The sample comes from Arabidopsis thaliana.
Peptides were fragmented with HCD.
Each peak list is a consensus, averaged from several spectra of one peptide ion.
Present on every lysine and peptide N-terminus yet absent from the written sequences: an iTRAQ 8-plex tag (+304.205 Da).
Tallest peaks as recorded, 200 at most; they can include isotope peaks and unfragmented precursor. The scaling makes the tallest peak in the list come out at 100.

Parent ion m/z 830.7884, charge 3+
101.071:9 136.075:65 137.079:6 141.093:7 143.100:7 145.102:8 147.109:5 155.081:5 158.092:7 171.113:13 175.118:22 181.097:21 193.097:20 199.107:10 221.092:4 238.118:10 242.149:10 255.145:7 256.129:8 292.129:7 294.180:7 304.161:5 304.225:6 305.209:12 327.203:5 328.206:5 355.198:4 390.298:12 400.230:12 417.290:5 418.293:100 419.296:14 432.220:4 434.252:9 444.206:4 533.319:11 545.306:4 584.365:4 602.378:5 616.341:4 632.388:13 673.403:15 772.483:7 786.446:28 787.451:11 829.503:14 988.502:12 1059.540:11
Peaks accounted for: 175.118 y1, 304.161 y2, 432.220 y3, 545.306 y4, 616.341 y5, 786.446 y7, 988.502 y9, 1059.540 y10, 418.293 b1, 602.378 b3, 772.483 b5, 158.092 y1-NH3, 584.365 b3-H2O, 390.298 a1, 171.113 int. AV, 181.097 int. PT-H2O, 193.097 int. GY-CO, 199.107 int. PT, 221.092 int. GY, 238.118 int. PSA-H2O, 242.149 int. LQ, 256.129 int. PSA, 292.129 int. YQ, 355.198 int. PSAV, 101.071 Q immonium, 136.075 Y immonium, 305.209 tag ion, 137.079 Y immonium isotope, 419.296 b1 isotope, 787.451 y7 isotope
Peptide: IPSAVGYQPTLASDLGALQER
P(correct): 99%
Chemical formula: C103[13C]7H180N29[15N]O35; Share of listed intensity explained: 76%; Order not fixed by the main ion series: P2-S3, A4-V5, G6-L11, S13-D14, L15-G16